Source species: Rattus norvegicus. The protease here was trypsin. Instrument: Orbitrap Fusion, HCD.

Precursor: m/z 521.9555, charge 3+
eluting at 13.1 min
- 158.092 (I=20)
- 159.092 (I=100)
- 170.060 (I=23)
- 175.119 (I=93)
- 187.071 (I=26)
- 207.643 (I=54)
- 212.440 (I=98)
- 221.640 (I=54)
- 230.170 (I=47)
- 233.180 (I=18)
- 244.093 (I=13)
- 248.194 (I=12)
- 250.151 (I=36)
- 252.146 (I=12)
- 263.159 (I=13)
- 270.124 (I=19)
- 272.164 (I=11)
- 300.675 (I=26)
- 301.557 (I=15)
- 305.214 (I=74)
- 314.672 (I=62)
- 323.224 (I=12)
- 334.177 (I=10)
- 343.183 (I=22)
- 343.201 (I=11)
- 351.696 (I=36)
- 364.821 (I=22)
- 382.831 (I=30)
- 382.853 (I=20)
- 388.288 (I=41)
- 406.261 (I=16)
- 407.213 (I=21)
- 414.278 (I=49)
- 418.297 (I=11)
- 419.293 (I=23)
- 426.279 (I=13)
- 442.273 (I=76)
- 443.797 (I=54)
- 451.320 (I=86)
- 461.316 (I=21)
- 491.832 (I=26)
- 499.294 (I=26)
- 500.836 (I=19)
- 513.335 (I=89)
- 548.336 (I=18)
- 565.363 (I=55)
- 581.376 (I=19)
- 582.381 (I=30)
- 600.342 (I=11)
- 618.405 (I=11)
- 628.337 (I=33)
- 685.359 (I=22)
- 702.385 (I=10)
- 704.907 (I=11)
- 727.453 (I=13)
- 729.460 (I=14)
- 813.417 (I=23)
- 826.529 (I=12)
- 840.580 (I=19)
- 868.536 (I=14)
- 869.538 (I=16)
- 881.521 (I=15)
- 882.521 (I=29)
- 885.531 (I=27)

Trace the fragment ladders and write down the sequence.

The 3+ precursor at m/z 521.9555 corresponds to a neutral mass of 1562.845 Da.

b series, N-terminal residue first, counted from a proton (1.007):
b1 442.273: +441.266 = H with the terminal +304.21
b2 499.294: +57.021 = G
b3 628.337: +129.043 = E
b4 685.359: +57.022 = G
b5 813.417: +128.058 = Q
Subtracting water and the last b ion from MH+: 732.42 = a gap, left open

Together the steps give [TMTpro]-HGEGQ<gap 732.42>, with each open stretch written as its mass.

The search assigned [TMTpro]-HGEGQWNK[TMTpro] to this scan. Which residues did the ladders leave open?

The gap of 732.42 is WNK[TMTpro], calculated 732.424.
The peptide's calculated mass is 1562.845 Da.

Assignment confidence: high, 99%
Peaks accounted for: y1 = 451.32, y2 = 565.36, b1 = 442.27, b1++ = 221.64, b2 = 499.29, b2++ = 250.15, b3 = 628.34, b3++ = 314.67, b4 = 685.36, b4++ = 343.18, b5 = 813.42, b5++ = 407.21, y2-NH3 = 548.34, b4-H2O++ = 334.18, a1 = 414.28, a3 = 600.34, internal-GEG = 244.09, immonium W = 159.09, tag ion = 305.21